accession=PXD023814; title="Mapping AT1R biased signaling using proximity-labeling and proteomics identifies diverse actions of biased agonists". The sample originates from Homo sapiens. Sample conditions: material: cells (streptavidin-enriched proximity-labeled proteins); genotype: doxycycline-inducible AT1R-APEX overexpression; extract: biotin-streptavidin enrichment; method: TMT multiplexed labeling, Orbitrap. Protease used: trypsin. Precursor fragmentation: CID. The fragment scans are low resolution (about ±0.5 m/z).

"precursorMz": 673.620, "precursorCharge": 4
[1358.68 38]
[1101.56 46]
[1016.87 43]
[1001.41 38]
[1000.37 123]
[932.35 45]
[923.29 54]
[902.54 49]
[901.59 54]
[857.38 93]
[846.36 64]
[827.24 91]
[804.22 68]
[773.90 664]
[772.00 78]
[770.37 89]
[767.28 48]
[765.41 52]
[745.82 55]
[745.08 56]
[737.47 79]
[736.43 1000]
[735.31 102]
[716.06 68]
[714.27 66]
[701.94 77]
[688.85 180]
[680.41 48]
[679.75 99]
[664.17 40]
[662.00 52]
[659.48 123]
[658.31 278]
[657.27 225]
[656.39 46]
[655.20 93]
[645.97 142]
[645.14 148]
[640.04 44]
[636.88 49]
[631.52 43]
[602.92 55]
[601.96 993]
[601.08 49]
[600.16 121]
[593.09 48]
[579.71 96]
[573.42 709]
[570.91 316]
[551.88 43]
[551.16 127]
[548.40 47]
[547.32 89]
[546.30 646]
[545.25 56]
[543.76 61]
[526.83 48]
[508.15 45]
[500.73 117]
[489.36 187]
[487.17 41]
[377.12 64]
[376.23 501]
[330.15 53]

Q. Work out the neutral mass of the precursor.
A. It is 2690.451 Da, since (m/z − 1.00728) × 4 gives that value.

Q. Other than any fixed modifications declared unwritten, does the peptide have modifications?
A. Yep: a TMT 6/10/11-plex tag on the N-terminus and a TMT 6/10/11-plex tag on K20.

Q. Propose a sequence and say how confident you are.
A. [TMT6plex]-NWIEEVTGMSIGPNFQLGLK[TMT6plex] [0.99]

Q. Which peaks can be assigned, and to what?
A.
m/z 330.15: y4^2+
m/z 376.23: y1
m/z 377.12: y1 isotope
m/z 489.36: y2
m/z 500.73: b6^2+
m/z 546.30: y3
m/z 547.32: y3 isotope
m/z 573.42: y8^2+
m/z 579.71: b8^2+
m/z 601.96: y9^2+
m/z 658.31: y10^2+
m/z 659.48: y4
m/z 679.75: b10-18^2+
m/z 688.85: b10^2+
m/z 701.94: y11^2+
m/z 736.43: b11-18^2+
m/z 770.37: y5-17
m/z 773.90: b12^2+
m/z 846.36: y14^2+
m/z 1000.37: b6
m/z 1001.41: b6 isotope
m/z 1101.56: b7
m/z 1358.68: b10-18

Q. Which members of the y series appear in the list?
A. y1, y2, y3, y4, y8, y9, y10, y11 and y14.

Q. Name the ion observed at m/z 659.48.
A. At m/z 659.48: y4, corresponding to the last 4 residues (LGLK), charge 1+.

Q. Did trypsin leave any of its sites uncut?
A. None present.